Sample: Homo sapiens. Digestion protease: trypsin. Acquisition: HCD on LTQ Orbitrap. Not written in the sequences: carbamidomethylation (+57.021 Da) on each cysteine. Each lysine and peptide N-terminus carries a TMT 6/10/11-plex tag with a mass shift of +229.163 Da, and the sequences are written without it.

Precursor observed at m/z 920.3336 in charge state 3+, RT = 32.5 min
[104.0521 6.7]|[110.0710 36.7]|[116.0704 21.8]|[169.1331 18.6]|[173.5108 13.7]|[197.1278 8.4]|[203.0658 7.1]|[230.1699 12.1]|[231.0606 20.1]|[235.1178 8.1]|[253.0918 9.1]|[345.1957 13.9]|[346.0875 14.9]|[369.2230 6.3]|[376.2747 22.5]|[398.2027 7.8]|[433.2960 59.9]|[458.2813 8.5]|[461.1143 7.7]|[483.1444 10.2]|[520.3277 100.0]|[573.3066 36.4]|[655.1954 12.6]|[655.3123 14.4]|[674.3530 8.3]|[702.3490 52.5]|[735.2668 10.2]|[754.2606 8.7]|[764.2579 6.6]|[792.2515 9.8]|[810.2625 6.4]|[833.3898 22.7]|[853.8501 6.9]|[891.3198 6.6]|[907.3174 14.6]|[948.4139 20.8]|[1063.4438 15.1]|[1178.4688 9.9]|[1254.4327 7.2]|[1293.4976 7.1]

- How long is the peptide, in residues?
  22 residues in total.

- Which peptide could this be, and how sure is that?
  DLDEMDDDDDDDDVGDHDDDHP (0.99)

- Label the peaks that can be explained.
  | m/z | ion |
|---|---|
| 104.0521 | imm(M) |
| 110.0710 | imm(H) |
| 116.0704 | y1 |
| 203.0658 | DD-CO internal |
| 230.1699 | intact tag |
| 231.0606 | DD internal |
| 235.1178 | y2-H2O |
| 253.0918 | DH internal |
| 345.1957 | b1 |
| 346.0875 | DDD internal |
| 458.2813 | b2 |
| 461.1143 | DDDD internal |
| 483.1444 | DHDD internal |
| 573.3066 | b3 |
| 674.3530 | a4 |
| 702.3490 | b4 |
| 735.2668 | y6 |
| 833.3898 | b5 |
| 907.3174 | y8 |
| 948.4139 | b6 |
| 1063.4438 | b7 |
| 1178.4688 | b8 |
| 1293.4976 | b9 |

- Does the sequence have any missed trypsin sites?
  None were missed.

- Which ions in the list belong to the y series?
  y1, y6 and y8.

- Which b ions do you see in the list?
  b1, b2, b3, b4, b5, b6, b7, b8 and b9.

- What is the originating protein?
  116 kDa U5 small nuclear ribonucleoprotein component (EFTUD2, Q15029), residues 32 to 53.